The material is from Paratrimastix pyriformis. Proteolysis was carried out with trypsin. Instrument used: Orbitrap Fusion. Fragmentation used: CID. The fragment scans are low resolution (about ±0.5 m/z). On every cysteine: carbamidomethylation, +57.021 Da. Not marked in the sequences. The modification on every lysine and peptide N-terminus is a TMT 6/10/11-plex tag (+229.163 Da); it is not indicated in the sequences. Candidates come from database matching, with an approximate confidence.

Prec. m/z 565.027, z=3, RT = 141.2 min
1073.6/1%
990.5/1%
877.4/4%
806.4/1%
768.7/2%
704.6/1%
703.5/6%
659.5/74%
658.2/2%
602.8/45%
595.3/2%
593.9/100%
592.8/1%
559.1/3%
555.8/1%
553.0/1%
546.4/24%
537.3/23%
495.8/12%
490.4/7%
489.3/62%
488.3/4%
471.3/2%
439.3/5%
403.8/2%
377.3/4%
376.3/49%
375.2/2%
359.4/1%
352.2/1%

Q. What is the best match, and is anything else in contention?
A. SVATFAAITLLK
How sure: confident
Runners-up: none close

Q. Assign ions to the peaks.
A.
- y1, 376.3
- y1 isotope, 377.3
- b7++, 439.3
- y2, 489.3
- y2 isotope, 490.4
- b8++, 495.8
- b9-H2O++, 537.3
- b9++, 546.4
- parent-H2O+++, 559.1
- b10-H2O++, 593.9
- b10++, 602.8
- b11++, 659.5
- y4, 703.5
- y4 isotope, 704.6
- b6, 806.4
- b7, 877.4
- b8, 990.5

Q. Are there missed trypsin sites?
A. Missed cleavages: none.

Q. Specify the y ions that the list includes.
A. y1, y2 and y4.